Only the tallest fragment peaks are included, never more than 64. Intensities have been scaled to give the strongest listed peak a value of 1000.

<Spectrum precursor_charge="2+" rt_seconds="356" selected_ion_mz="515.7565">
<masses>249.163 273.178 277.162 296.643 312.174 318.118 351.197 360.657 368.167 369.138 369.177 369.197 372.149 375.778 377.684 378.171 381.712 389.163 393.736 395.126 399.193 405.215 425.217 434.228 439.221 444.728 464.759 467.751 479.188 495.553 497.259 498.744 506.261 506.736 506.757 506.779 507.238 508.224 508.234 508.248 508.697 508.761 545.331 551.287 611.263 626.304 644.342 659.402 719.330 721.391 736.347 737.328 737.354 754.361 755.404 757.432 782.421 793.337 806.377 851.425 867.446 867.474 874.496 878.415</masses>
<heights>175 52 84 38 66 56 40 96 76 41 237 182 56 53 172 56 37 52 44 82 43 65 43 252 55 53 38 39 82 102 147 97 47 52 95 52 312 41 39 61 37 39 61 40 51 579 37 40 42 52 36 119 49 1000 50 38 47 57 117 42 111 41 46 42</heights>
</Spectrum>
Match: YLQEQGHR
Probability correct: 99%
Chemical formula: C44H67N15O14
Precursor error: -0.7 ppm
Matched intensity: 55%
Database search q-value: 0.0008
From protein: Complement component C8 gamma chain (C8G, A0A3Q1MRQ2)
Observed mass: 1029.498 Da
Annotation:
y6	754.361
y5	626.304
precursor-NH3^2+	507.238
y7^2+	434.228
y3	369.197
a2	249.163
y6^2+	377.684
y4	497.259
y6-NH3	737.328
y7	867.446
precursor-H2O^2+	506.757
y2	312.174
b3	405.215
y7-H2O^2+	425.217
b6	719.330
y6-H2O	736.347

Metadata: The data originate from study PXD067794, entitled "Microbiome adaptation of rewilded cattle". Species of origin: Bos taurus. Sample details: material: feces; setting: rewilded free-ranging herd, forest and coastal foraging; extract: microbial cell protein, in-gel tryptic digest. The digest was prepared with trypsin. The mass spectrometer was timsTOF Pro.